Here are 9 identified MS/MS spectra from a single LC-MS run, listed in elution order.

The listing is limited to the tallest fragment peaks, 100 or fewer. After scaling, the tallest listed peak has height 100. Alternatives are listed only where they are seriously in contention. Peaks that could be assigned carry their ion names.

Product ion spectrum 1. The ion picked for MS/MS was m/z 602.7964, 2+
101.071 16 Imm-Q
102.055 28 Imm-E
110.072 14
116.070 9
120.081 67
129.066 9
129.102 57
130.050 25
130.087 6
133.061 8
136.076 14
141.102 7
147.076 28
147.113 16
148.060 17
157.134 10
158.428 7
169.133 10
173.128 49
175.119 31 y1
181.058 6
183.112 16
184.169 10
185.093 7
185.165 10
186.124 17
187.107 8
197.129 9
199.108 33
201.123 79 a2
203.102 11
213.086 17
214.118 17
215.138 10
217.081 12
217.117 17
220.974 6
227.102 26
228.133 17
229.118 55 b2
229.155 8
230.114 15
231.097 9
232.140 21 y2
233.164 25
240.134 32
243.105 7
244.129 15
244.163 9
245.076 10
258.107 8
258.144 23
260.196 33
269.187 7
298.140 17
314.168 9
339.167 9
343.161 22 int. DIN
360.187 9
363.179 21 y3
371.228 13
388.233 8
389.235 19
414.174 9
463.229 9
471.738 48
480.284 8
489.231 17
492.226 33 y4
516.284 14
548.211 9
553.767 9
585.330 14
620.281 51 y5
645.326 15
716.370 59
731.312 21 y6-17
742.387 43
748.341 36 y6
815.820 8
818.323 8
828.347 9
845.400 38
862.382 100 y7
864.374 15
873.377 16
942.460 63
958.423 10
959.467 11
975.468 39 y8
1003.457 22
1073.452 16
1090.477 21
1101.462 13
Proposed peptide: LDINQQEMGR as its M+1 isotope
Reliability: 99%
Bonds covered: 8 of 9 | Neutral mass: 1203.578 Da (M+1 peak)

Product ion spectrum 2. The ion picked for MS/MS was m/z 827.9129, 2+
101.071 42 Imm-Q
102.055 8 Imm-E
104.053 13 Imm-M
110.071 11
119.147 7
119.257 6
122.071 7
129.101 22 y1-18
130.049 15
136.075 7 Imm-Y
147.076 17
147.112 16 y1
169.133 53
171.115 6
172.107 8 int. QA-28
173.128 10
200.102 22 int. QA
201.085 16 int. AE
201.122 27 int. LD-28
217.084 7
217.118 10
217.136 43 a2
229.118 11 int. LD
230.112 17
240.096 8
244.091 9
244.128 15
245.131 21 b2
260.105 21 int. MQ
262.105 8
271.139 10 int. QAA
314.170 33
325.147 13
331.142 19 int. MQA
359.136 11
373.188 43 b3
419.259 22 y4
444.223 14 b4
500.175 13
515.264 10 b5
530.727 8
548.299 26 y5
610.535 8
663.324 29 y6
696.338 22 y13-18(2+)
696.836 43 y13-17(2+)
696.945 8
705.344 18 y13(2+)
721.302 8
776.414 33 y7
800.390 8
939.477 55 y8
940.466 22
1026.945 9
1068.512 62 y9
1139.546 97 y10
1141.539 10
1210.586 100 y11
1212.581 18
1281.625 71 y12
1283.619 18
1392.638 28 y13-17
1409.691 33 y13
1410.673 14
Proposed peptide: LMQAAAEYLDESGKK as its M+1 isotope
Reliability: 99%
Bonds covered: 11 of 14 | Neutral mass: 1653.811 Da (M+1 peak)

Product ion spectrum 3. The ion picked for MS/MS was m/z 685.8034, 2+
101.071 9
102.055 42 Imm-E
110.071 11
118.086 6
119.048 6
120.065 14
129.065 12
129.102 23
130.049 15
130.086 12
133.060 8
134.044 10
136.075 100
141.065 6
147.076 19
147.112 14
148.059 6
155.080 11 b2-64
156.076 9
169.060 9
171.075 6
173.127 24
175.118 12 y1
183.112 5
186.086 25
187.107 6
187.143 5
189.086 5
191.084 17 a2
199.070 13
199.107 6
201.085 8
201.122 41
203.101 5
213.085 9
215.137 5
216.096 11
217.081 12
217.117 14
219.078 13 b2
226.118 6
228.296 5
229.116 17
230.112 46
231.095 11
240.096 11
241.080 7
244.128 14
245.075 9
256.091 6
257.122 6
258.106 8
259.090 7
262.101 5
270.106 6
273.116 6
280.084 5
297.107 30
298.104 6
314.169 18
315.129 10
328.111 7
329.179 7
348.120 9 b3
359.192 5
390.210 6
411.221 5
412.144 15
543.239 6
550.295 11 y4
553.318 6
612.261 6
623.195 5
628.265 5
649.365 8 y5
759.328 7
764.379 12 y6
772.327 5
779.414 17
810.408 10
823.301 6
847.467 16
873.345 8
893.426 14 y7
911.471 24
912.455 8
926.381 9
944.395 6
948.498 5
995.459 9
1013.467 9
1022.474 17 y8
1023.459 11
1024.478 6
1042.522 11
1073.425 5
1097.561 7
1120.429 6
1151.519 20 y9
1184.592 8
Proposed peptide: M(+15.99)AEEEDVEFVR as its M+1 isotope
Reliability: 90%
Bonds covered: 7 of 10 | Neutral mass: 1369.592 Da (M+1 peak)

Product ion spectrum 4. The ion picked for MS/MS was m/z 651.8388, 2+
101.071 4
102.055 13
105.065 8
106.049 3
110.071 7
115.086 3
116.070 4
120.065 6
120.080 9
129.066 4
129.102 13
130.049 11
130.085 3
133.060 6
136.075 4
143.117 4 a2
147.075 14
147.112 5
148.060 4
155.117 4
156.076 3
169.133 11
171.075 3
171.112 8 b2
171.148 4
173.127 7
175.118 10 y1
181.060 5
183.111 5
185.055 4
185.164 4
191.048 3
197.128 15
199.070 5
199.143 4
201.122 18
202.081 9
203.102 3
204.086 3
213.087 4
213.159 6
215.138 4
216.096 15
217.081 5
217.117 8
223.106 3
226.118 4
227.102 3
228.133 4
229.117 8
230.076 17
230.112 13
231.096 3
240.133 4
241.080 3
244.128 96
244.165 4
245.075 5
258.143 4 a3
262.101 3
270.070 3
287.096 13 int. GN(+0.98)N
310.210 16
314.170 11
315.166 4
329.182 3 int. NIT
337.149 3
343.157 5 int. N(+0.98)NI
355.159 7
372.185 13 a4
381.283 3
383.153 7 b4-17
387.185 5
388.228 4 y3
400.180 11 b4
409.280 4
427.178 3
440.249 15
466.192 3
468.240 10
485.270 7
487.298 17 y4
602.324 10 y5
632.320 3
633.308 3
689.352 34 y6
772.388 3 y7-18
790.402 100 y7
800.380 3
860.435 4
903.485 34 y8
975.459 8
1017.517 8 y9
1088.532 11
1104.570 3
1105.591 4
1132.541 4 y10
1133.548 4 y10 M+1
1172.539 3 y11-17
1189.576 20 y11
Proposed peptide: IGN(+0.98)NITSDVNVR
Reliability: 90%
Runners-up: IGNN(+0.98)ITSDVNVR (confidence 10%)
Bonds covered: 10 of 11 | Neutral mass: 1301.663 Da

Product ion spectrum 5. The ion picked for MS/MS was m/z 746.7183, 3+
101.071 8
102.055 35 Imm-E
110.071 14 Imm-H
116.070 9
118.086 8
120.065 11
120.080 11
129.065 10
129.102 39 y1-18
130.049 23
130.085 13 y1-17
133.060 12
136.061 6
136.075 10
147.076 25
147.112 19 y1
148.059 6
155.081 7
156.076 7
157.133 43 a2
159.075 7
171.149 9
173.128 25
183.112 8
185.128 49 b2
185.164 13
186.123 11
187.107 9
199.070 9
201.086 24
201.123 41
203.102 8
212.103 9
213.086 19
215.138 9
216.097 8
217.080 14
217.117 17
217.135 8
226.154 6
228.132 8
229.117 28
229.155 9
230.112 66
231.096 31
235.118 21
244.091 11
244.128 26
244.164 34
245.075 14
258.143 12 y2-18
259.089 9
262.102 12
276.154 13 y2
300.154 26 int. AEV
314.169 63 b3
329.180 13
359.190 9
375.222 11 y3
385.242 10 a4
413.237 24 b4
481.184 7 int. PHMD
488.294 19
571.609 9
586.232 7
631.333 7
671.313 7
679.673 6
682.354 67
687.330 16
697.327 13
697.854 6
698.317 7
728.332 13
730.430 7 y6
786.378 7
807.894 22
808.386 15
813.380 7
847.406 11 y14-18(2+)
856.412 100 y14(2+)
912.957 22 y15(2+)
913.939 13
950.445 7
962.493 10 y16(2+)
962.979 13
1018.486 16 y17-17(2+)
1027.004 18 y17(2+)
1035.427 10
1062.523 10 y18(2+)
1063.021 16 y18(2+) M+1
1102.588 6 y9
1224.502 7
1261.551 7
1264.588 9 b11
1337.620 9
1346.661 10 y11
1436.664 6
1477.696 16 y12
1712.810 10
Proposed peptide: LAEVLPHMDEEDKEILVEK as its M+1 isotope
Reliability: 99%
Bonds covered: 13 of 18 | Neutral mass: 2237.133 Da (M+1 peak)

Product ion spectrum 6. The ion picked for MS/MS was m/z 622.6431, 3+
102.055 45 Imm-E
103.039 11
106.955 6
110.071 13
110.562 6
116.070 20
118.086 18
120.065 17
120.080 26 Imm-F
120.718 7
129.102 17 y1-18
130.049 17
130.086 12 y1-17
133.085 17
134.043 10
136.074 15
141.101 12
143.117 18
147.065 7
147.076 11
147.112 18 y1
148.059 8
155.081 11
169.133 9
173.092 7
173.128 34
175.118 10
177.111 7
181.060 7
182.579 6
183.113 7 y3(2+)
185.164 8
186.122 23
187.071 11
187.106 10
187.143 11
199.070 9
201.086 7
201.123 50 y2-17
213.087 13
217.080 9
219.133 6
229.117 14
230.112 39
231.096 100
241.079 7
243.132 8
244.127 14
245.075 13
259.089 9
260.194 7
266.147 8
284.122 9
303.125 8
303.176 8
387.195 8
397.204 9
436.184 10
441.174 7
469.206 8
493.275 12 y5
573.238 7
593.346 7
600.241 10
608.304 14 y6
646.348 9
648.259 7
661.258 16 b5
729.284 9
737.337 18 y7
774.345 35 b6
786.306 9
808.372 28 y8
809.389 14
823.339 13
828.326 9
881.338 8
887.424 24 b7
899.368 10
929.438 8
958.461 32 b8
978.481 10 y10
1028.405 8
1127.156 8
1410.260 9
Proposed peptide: MREEDLIAVAEDAGFAK as its M+1 isotope
Reliability: 99%
Bonds covered: 10 of 16 | Neutral mass: 1864.907 Da (M+1 peak)

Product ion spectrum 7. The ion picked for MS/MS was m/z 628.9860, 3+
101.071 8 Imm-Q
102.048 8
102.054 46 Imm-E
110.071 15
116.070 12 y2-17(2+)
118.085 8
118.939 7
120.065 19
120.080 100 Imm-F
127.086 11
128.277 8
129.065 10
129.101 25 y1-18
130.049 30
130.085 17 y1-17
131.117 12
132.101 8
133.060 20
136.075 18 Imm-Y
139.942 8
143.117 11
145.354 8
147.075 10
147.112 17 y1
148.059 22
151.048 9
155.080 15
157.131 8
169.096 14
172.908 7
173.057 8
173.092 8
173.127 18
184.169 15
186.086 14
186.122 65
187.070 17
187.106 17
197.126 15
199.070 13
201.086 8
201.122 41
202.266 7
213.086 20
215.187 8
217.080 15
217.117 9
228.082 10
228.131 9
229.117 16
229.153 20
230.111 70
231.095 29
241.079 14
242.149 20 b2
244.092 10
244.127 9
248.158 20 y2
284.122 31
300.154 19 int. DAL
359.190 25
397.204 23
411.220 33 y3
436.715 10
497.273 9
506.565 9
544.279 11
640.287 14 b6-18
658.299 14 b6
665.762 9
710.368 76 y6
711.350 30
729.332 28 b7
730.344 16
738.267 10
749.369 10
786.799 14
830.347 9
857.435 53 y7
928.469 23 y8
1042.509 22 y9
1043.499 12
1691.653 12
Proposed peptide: LQEATDALNAFGEIYTK as its M+1 isotope
Reliability: 99%
Bonds covered: 10 of 16 | Neutral mass: 1883.936 Da (M+1 peak)

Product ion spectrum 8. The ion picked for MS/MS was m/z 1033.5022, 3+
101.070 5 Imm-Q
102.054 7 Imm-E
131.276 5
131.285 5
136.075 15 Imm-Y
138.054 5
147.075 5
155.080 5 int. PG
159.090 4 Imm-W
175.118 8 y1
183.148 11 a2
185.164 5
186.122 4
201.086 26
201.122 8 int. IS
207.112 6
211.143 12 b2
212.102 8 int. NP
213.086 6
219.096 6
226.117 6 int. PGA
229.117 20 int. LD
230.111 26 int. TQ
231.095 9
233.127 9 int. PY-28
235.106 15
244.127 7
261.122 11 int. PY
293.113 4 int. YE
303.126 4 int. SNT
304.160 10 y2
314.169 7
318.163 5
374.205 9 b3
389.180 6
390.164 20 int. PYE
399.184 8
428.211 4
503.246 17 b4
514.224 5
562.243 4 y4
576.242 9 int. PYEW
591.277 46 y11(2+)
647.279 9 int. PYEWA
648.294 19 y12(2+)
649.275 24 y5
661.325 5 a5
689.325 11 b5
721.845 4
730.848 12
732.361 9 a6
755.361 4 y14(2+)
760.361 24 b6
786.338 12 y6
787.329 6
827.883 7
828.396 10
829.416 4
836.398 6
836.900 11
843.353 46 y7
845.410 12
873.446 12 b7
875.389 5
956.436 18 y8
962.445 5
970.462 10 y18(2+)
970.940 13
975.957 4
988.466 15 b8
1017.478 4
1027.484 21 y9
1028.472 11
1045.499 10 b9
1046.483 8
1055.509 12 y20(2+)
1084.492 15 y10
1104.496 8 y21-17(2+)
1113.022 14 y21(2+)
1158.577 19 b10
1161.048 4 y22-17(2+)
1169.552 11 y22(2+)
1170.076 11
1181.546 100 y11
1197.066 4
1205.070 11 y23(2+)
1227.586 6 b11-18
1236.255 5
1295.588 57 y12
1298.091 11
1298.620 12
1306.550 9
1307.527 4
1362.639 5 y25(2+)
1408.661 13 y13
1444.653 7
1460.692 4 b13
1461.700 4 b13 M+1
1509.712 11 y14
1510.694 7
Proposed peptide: LPYEWALDGISNTQTINPGAIGHSEEER as its M+1 isotope
Reliability: 98%
Bonds covered: 23 of 27 | Neutral mass: 3097.485 Da (M+1 peak)

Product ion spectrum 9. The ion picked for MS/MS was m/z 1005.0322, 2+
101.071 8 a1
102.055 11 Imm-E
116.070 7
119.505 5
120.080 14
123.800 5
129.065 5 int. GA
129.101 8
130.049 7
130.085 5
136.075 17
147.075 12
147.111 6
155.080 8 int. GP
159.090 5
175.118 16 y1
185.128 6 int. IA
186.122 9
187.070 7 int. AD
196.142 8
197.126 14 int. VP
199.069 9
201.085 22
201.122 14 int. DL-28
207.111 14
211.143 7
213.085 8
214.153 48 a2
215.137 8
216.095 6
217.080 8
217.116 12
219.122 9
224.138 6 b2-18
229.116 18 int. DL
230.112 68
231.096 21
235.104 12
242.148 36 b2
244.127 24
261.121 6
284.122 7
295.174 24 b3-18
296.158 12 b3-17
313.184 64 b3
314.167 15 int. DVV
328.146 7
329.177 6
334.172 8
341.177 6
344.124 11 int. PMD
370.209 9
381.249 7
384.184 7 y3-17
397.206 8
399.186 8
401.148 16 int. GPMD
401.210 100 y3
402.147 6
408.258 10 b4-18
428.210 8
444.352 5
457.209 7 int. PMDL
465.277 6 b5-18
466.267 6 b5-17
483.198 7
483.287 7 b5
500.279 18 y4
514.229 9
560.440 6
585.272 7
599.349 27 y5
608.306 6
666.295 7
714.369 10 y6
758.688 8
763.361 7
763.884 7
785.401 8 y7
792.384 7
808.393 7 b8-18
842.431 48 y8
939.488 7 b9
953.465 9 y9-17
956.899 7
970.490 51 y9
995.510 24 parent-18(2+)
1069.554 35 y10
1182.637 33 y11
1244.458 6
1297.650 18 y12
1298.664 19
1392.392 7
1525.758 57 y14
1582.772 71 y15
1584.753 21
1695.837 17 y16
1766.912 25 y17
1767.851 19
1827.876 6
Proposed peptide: QIALGPMDLVQGADVVPER as its M+1 isotope
Reliability: 99%
Bonds covered: 15 of 18 | Neutral mass: 2008.050 Da (M+1 peak)

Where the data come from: The biological material was derived from Blautia producta ATCC 27340 = DSM 2950. These conditions combined YCFA or BHI medium, different pH values and supplements (yeast extract, short-chain fatty acids or LPS). Full proteomes and low-molecular-weight fractions (after acidic or basic depletion of large proteins) were analysed by bottom-up proteomics, and two conditions were also analysed by top-down proteomics. The sample: strain: DSM 2950; genome: CP039126; material: cells; time: exponential phase; medium: YCFA; extract: low-molecular-weight fraction, basic depletion (ACN/TEAB). Cleaved with trypsin. Ion dissociation was performed by HCD.